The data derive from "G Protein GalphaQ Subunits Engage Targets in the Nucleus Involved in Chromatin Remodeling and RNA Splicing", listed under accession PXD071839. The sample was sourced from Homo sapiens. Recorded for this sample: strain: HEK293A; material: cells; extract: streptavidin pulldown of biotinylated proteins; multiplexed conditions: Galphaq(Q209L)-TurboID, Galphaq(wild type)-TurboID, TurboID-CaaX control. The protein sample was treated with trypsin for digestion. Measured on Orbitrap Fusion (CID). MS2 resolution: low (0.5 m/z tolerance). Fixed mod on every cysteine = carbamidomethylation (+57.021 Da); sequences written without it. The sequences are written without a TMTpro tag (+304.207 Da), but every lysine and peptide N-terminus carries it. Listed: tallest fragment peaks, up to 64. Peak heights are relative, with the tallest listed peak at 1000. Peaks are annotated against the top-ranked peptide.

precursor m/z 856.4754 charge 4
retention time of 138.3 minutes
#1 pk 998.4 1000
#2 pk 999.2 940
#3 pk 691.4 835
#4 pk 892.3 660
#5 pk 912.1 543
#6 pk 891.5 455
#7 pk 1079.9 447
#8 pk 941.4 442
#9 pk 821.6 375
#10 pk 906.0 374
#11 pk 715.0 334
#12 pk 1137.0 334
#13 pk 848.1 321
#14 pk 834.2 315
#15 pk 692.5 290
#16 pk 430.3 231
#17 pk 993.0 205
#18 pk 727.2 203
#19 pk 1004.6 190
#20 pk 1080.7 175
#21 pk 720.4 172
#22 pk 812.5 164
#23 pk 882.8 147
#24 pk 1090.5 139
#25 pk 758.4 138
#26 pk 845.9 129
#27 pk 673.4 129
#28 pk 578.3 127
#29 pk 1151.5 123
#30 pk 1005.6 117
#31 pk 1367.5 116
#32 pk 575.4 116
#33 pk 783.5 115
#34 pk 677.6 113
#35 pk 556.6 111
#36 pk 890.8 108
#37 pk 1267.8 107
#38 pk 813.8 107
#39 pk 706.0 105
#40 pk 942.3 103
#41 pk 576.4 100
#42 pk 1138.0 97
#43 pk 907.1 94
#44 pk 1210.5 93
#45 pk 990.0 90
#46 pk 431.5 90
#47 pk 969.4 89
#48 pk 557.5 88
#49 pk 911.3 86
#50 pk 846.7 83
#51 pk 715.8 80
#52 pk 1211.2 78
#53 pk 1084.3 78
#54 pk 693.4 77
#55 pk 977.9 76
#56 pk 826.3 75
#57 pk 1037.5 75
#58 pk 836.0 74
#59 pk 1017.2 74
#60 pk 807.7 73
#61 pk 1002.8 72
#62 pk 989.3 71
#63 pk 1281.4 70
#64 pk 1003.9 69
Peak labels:
ion	m/z
y4	430.3
y9^2	677.6
y10^2	727.2
y11^2	783.5
y12^2	834.2
y12^3	556.6
y13^2	891.5
y14^2	941.4
y15^2	998.4
y16^2	1079.9
y16^3	720.4
y17^2	1137.0
y17^3	758.4
y18^2	1210.5
y19^2	1267.8
b3	578.3
b4	691.4
b7	1004.6
b8	1151.5
b12^2	821.6
b20^2	1281.4
y15-H2O^2	989.3
b4-H2O	673.4
b12-H2O^2	812.5
b4 13C	692.5
b7 13C	1005.6
Leading candidate: ATTLPTDFNYNVDTLVQLHLKPGTR
ID confidence: 99%
Mods: only the fixed ones; Elemental formula: C142[13C]14H250N36[15N]4O45; Calculated mass: 3421.8855 Da; Explained intensity: 52%; Cleavages seen: 15 of 24; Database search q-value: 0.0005; From protein: Condensin complex subunit 2 (NCAPH, Q15003); Species: Homo sapiens; Precursor neutral mass: 3421.872 Da; Order not fixed by the main ion series: A1-T3, P5-T6, Q17-L20, P22-R25